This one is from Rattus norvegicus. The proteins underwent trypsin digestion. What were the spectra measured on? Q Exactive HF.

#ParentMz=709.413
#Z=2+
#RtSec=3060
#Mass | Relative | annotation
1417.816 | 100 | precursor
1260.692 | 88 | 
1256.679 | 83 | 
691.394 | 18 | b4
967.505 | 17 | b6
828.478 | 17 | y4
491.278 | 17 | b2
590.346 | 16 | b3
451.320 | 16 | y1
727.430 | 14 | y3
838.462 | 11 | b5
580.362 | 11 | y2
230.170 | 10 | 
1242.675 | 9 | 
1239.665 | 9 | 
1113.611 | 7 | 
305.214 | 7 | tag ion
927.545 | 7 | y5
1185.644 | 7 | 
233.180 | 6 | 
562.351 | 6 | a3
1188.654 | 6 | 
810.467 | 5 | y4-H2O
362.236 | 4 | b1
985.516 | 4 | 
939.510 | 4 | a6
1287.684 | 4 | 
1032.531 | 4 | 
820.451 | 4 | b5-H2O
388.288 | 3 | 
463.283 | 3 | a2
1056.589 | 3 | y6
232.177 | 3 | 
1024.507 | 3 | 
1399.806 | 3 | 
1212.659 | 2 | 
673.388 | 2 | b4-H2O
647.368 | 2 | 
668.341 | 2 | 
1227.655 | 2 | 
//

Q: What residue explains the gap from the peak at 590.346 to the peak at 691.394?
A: The gap equals 101.048 and corresponds to threonine (T), which has a residue mass of 101.048.

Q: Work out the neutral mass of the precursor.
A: Subtract 1.00728 from the m/z and multiply the result by 2: 1416.811 Da.

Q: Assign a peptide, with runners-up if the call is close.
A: {"[+304.2071]-GEVTFEK[+304.2071]": 0.99}